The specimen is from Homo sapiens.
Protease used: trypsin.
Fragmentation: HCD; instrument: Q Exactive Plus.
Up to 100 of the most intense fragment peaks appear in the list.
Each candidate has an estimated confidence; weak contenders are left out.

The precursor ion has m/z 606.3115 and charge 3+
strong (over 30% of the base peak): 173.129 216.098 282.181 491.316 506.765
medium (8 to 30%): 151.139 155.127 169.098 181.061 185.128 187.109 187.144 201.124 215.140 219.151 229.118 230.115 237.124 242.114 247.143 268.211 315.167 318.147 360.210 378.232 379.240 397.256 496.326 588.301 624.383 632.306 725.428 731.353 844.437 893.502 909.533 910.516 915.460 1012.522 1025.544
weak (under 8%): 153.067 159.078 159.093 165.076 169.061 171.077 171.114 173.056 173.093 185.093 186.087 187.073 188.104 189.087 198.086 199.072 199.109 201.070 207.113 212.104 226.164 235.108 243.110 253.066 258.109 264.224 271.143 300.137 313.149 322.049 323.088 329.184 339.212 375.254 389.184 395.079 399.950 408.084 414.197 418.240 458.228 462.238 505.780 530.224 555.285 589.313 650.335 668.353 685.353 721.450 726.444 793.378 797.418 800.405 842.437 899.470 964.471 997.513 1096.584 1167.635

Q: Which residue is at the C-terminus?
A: Lysine, written K.

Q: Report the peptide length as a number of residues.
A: Length: 17 residues.

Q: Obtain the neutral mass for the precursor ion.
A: The calculation (m/z − 1.00728) × 3 returns 1815.913 Da.

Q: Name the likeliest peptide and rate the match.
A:
1) SQVFSTAADGQTQVEIK[Label:13C(6)15N(2)] - 0.99

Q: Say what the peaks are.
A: 216.098 (b2) | 315.167 (b3) | 155.127 (y1) | 725.428 (y6) | 379.240 (y3-H2O) | 268.211 (y2) | 910.516 (y8) | 1025.544 (y9) | 397.256 (y3) | 496.326 (y4) | 624.383 (y5) | 632.306 (b6-H2O) | 258.109 (int(AAD)) | 199.072 (b2-NH3) | 1096.584 (y10) | 462.238 (b4) | 458.228 (int(TQVE)) | 418.240 (y7-H2O++) | 329.184 (int(TQV)) | 188.104 (a2) | 198.086 (b2-H2O)

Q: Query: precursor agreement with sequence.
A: Theory gives m/z 606.3104; the error is then +1.8 ppm.

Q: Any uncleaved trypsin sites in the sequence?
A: None.

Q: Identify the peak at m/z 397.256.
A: The ion y3 accounts for m/z 397.256: the last 3 residues (EIK), charge 1+.